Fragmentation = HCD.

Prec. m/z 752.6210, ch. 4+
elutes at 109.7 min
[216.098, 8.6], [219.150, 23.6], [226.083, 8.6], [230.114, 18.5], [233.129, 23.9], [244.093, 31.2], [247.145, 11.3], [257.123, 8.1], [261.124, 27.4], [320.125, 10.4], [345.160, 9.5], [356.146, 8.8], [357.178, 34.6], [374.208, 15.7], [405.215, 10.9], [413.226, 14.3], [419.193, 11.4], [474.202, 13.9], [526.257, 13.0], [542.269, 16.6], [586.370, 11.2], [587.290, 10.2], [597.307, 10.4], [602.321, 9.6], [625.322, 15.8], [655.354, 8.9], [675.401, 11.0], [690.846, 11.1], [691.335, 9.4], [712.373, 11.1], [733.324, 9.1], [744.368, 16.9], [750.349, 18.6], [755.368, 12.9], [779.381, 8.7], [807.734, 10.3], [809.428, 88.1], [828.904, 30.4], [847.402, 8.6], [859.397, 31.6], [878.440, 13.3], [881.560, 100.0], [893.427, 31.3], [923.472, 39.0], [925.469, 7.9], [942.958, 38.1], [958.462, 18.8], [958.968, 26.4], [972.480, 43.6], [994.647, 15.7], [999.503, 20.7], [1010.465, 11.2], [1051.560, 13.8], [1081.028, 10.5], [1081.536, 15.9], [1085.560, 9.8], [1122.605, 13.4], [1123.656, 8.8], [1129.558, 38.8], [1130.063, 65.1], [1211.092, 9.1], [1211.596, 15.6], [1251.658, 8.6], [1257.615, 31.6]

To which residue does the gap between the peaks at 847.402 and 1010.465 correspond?
Here the gap is 163.063, a match for tyrosine (Y) with its residue mass of 163.063.

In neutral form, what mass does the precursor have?
3006.455 Da = 4 × (m/z − 1.00728).

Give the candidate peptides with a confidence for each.
#1 MVNELYPYIVEFEEEAKNPGLETHR	0.99

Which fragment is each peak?
809.428 [y7+], 1130.063 [y19++ iso1], 923.472 [y8+], 1129.558 [y19++], 942.958 [y16++], 357.178 [internal-NEL], 893.427 [y15++], 244.093 [internal-NE], 828.904 [y14++], 261.124 [internal-YP], 233.129 [internal-YP-CO], 999.503 [y17++], 750.349 [b6+], 542.269 [y4+], 1081.536 [y18++ iso1], 374.208 [internal-LYP], 1211.596 [y20++ iso1], 413.226 [y3+], 474.202 [b4+], 1051.560 [y9+], 1122.605 [y10+], 755.368 [y13++], 1010.465 [b8+], 712.373 [y6+], 690.846 [y12++], 405.215 [y7++], 1081.028 [y18++], 807.734 [y20+++], 587.290 [b5+], 602.321 [internal-PYIVE], 345.160 [b3+], 733.324 [b6-NH3+], 1211.092 [y20++], 655.354 [y5+], 216.098 [internal-NE-CO], 226.083 [internal-NE-H2O], 847.402 [b7+]

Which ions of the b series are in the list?
b3, b4, b5, b6, b7 and b8.

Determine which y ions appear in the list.
y3, y4, y5, y6, y7, y8, y9, y10, y12, y13, y14, y15, y16, y17, y18, y19 and y20.

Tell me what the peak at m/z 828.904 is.
For m/z 828.904, the assignment is y14++: the last 14 residues (FEEEAKNPGLETHR), charge 2+.